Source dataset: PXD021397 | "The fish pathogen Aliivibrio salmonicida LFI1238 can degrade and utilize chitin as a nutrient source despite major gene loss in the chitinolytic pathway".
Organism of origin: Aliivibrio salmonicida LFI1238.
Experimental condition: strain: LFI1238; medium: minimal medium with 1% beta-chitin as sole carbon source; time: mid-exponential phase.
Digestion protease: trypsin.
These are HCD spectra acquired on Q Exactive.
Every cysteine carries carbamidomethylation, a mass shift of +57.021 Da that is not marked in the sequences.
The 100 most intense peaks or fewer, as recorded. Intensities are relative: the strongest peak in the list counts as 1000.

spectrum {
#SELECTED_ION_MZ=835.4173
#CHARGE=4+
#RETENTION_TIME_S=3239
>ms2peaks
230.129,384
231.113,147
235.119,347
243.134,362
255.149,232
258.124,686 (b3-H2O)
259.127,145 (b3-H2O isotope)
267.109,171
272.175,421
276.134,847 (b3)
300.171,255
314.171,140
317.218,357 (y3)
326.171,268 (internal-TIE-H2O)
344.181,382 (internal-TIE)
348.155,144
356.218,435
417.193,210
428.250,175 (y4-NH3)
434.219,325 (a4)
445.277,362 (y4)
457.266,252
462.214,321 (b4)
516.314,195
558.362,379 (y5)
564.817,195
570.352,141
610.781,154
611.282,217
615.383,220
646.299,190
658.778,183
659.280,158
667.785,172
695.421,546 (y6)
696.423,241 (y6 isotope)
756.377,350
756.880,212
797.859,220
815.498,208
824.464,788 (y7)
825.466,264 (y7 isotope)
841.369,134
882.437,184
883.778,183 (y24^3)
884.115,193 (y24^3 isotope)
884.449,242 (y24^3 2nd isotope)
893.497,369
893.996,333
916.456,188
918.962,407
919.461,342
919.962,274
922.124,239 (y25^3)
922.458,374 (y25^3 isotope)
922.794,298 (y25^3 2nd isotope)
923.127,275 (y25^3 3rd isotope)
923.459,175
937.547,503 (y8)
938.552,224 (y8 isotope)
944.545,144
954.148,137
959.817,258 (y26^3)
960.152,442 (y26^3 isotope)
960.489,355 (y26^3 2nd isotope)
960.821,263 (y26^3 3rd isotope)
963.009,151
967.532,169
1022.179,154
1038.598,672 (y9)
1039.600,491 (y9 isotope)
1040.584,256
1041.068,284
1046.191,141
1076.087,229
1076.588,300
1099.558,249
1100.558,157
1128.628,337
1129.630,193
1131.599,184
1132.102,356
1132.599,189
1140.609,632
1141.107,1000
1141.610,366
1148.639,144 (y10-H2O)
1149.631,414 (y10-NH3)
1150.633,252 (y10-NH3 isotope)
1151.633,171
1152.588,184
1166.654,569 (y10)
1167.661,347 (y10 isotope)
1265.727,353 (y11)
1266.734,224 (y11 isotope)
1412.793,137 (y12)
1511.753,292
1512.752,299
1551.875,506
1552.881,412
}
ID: GFAWLDTGTHESLHEASSFVQTIEHIQGLK
Est. probability: 0.99
Modified residues: none
Formula: C150H224N40O47
Calculated monoisotopic mass: 3337.6368 Da
Mass error: +1.0 ppm
Protein: Glucose-1-phosphate thymidylyltransferase (rmlA, B6EPD6)
Observed mass: 3337.640 Da
Another precursor seems to contribute: IIEAFFPHPVLNPSESLVNAIAK (3+, m/z 836.13): b3 at 356.218, y5 at 516.314, y6 at 615.383, y8 at 815.498, y9 at 944.545, y11 at 1128.628, b10 at 1151.633, y15 at 1551.875